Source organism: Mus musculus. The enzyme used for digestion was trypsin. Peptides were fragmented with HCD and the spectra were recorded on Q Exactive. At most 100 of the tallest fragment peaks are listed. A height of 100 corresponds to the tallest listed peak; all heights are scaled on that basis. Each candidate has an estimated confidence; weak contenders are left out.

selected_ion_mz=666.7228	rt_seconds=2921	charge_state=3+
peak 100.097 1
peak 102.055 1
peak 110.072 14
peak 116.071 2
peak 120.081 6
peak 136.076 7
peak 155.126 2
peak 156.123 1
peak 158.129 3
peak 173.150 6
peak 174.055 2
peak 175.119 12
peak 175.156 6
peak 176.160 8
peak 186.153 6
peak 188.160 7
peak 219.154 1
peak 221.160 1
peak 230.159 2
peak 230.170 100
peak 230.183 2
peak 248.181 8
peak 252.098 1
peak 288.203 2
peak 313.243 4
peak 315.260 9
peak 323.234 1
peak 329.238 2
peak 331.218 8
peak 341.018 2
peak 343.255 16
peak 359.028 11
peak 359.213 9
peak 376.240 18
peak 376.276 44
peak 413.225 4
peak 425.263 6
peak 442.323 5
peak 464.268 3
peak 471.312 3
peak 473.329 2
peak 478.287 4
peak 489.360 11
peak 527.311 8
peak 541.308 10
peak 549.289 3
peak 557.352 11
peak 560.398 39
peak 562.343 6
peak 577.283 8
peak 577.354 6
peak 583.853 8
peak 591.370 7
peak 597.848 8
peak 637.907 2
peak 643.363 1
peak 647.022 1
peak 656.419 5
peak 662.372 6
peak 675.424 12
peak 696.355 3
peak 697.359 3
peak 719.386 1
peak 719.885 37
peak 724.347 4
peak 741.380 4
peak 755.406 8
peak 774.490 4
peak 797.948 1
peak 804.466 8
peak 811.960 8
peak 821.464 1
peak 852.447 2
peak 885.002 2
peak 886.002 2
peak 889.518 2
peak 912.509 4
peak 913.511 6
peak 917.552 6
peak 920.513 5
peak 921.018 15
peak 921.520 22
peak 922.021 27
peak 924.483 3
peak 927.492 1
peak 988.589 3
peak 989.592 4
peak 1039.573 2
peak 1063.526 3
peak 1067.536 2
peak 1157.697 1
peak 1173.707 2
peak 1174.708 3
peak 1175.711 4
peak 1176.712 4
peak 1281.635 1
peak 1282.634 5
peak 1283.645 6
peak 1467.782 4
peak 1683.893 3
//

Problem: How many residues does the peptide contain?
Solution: Length: 10 residues.

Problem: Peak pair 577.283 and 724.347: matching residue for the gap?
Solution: Observed 147.064, residue mass 147.068, matched to phenylalanine (F).

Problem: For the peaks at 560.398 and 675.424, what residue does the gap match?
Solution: The match is aspartate (D): gap 115.026, residue mass 115.027.

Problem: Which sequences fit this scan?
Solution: (tmt)-EW(diox)FK(tmt)IEDAIK(tmt)
How sure: probable, 90%

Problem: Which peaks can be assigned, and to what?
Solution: 102.055 is imm. E | 120.081 is imm. F | 230.170 is cleaved tag | 331.218 is a1 | 359.213 is b1 | 376.276 is y1 | 489.360 is y2 | 541.308 is b4^2 | 549.289 is a2 | 560.398 is y3 | 577.283 is b2 | 597.848 is b5^2 | 637.907 is y7^2 | 662.372 is b6^2 | 675.424 is y4 | 696.355 is a3 | 719.885 is b7^2 | 724.347 is b3 | 755.406 is b8^2 | 804.466 is y5 | 917.552 is y6